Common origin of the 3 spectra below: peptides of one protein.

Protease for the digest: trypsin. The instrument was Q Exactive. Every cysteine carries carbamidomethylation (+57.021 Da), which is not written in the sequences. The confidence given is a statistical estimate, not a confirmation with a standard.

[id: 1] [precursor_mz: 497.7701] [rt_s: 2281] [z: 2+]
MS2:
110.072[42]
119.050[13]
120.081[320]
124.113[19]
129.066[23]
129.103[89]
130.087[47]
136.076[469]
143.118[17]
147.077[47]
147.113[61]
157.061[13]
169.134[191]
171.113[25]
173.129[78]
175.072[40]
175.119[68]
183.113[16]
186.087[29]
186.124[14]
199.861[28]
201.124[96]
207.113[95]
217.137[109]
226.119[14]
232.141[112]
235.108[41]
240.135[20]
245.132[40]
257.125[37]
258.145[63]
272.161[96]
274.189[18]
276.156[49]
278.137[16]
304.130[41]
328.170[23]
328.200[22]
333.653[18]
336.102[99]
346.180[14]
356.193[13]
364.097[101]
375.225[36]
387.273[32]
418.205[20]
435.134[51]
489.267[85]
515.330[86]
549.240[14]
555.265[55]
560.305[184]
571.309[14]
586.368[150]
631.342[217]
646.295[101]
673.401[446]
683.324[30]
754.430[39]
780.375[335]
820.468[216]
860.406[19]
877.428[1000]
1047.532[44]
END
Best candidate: SSFSAQLVR (0.99)
Assigned peaks:
  673.401 y(6)
  120.081 imm. F
  820.468 y(7)
  586.368 y(5)
  515.330 y(4)
  175.119 y(1)
  147.077 a(2)
  304.130 b(3)-H2O
  175.072 b(2)
  387.273 y(3)
  328.200 y(6)-H2O^2
  274.189 y(2)
  157.061 b(2)-H2O
Probable co-eluting peptide: LMTVAVPPQHADGR/3 at m/z 497.93, with y(2) 232.141, b(2) 245.132, b(3) 346.180, y(4) 418.205, y(5) 555.265, y(6) 683.324, y(7) 780.375, y(8) 877.428, y(10) 1047.532

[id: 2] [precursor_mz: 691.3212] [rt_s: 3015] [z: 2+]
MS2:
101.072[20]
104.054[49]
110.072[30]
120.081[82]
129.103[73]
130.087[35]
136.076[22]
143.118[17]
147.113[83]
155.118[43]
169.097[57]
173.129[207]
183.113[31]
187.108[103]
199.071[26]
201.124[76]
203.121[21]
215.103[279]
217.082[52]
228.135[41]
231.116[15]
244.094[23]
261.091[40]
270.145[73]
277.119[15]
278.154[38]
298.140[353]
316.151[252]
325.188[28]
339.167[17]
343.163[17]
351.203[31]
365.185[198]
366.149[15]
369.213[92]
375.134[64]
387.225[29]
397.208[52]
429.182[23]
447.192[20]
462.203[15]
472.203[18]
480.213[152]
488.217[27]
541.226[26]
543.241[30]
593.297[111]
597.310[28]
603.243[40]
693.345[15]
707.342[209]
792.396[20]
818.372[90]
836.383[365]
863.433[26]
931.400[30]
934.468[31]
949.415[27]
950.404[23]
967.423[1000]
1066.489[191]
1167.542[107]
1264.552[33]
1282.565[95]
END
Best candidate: VDTVMENLDSMK (0.99)
Assigned peaks:
  967.423 y(8)
  836.383 y(7)
  298.140 b(3)-H2O
  215.103 b(2)
  316.151 b(3)
  707.342 y(6)
  173.129 internal-TV-CO
  365.185 y(3)
  1066.489 y(9)
  480.213 y(4)
  593.297 y(5)
  1167.542 y(10)
  187.108 a(2)
  1282.565 y(11)
  818.372 y(7)-H2O
  147.113 y(1)
  201.124 internal-TV
  129.103 y(1)-H2O
  375.134 internal-MEN
  217.082 internal-DT
  397.208 b(4)-H2O
  104.054 imm. M
  228.135 internal-NL
  261.091 internal-ME
  278.154 y(2)
  130.087 y(1)-NH3
  1264.552 y(11)-H2O
  183.113 internal-TV-H2O
  488.217 internal-MENL
  949.415 y(8)-H2O
  199.071 internal-DT-H2O
  950.404 y(8)-NH3
  244.094 internal-EN
  203.121 internal-VM-CO
  447.192 internal-DTVM
  472.203 internal-ENLD
  343.163 internal-NLD
  231.116 internal-VM
  462.203 y(4)-H2O

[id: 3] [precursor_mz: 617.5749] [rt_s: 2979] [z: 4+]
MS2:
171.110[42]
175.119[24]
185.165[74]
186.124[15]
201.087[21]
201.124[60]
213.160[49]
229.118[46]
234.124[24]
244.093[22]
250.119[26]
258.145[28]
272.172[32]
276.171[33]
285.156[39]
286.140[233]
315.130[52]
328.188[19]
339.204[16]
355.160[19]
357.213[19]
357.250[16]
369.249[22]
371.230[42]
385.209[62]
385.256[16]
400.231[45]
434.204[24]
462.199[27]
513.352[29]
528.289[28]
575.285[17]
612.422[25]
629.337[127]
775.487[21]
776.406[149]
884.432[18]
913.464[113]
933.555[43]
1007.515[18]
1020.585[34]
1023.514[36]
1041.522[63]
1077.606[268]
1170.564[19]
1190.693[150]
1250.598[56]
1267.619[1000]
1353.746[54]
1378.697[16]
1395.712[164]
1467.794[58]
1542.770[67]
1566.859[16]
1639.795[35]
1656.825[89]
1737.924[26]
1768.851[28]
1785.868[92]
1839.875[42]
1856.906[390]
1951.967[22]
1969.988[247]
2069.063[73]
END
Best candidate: IGDIVIAENFKPEQHFTQGPAR (0.99)
Assigned peaks:
  1267.619 y(11)
  1856.906 y(16)
  1969.988 y(17)
  286.140 b(3)
  1395.712 y(12)
  776.406 y(7)
  629.337 y(6)
  913.464 y(8)
  1785.868 y(15)
  1656.825 y(14)
  185.165 internal-IV-CO
  2069.063 y(18)
  1542.770 y(13)
  1041.522 y(9)
  385.209 internal-GDIV
  201.124 internal-DI-CO
  1250.598 y(11)-NH3
  315.130 internal-AEN
  213.160 internal-IV
  229.118 internal-DI
  400.231 y(4)
  171.110 b(2)
  1839.875 y(16)-NH3
  1023.514 y(9)-H2O
  1639.795 y(14)-NH3
  276.171 internal-FK
  1768.851 y(15)-NH3
  258.145 a(3)
  528.289 y(5)
  462.199 internal-AENF
  175.119 y(1)
  434.204 internal-FTQG
  1951.967 y(17)-H2O
  244.093 internal-EN
  201.087 internal-AE
  328.188 internal-DIV
  355.160 internal-PEQ
  1170.564 y(10)
  884.432 y(15)-H2O^2
  1378.697 y(12)-NH3
Probable co-eluting peptide: IGNVNYLGSGTYVKIPR/3 at m/z 617.68, with y(2) 272.172, b(3) 285.156, y(3) 385.256, y(4) 513.352, y(5) 612.422, y(6) 775.487, y(8) 933.555, y(9) 1020.585, y(10) 1077.606, y(11) 1190.693, y(12) 1353.746, y(13) 1467.794, y(14) 1566.859, y(16) 1737.924

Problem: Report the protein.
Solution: DNA topoisomerase 1 (topA, A0AAE6ISX4, Treponema phagedenis).

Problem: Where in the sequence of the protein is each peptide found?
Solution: SSFSAQLVR (215-223), IGDIVIAENFKPEQHFTQGPAR (447-468), VDTVMENLDSMK (567-578).

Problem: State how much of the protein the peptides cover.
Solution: 43/716 residues (6%).